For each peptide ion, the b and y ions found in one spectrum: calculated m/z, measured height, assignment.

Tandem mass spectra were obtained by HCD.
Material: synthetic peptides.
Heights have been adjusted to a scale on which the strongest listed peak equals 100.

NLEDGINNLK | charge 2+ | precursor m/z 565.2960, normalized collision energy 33
[147.113:100] y1
[902.458:95] y8
[773.415:59] y7
[228.134:44] b2
[658.388:38] y6
[488.283:32] y4
[357.177:18] b3
[374.240:14] y3
[260.197:9] y2
[601.367:7] y5

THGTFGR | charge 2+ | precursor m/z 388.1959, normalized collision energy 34
[175.119:100] y1
[239.114:18] b2
[397.183:13] b4
[544.251:3] b5
[232.140:1] y2
[480.257:1] y4

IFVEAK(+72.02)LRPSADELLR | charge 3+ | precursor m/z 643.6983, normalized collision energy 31
[834.968:100] y14++
[785.433:64] y13++
[261.160:54] b2
[645.357:39] y5
[908.502:38] y15++
[175.119:30] y1
[720.912:21] y12++
[530.330:11] y4
[585.336:9] y10++
[900.479:9] y8
[700.383:8] b12++
[685.394:6] y11++
[528.793:5] y9++
[360.228:4] b3
[401.287:3] y3
[288.203:3] y2
[323.182:2] y5++
[1528.801:2] b13
[560.308:1] b5
[489.271:1] b4
[1213.694:1] b10
[450.743:1] y8++

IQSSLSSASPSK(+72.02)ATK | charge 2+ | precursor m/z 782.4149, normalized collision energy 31
[1035.532:100] y10
[1322.680:87] y13
[861.468:60] y8
[242.150:56] b2
[790.430:43] y7
[703.398:43] y6
[329.182:34] b3
[1148.616:33] y11
[416.214:30] b4
[948.500:29] y9
[147.113:22] y1
[319.198:17] y3
[518.269:11] y10++
[958.484:9] b10
[248.160:4] y2

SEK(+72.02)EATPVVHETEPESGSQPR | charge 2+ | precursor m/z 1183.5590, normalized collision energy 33
[857.411:100] y8
[1353.603:93] y12
[1648.792:78] y15
[417.198:47] b3
[1216.544:47] y11
[1087.501:45] y10
[824.900:37] y15++
[546.241:36] b4
[1452.671:31] y13
[631.316:29] y6
[617.278:26] b5
[677.305:25] y12++
[175.119:19] y1
[986.454:17] y9
[272.172:13] y2
[718.325:13] b6
[875.424:13] y16++
[1749.840:10] y16
[1150.574:9] b10
[726.839:8] y13++

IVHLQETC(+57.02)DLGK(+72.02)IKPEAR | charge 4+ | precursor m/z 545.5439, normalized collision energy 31
[600.346:100] y5
[485.788:85] y8++
[175.119:70] y1
[599.843:49] y10++
[542.330:38] y9++
[246.156:34] y2
[472.251:29] y4
[350.219:22] b3
[591.361:19] b5
[487.257:13] y12+++
[720.404:10] b6
[463.303:10] b4
[713.430:9] y6
[411.229:8] b7++
[984.004:8] y16++
[236.629:8] y4++
[902.985:7] b15++
[305.187:6] y7+++
[213.160:5] b2
[970.568:5] y8
[457.277:5] y7++
[530.271:5] y13+++
[296.184:5] b5++
[679.858:5] y11++
[645.340:4] b16+++
[858.933:4] y14++
[300.677:4] y5++
[913.547:3] y7
[733.869:2] b12++
[360.706:2] b6++
[633.811:2] b11++
[324.194:1] y8+++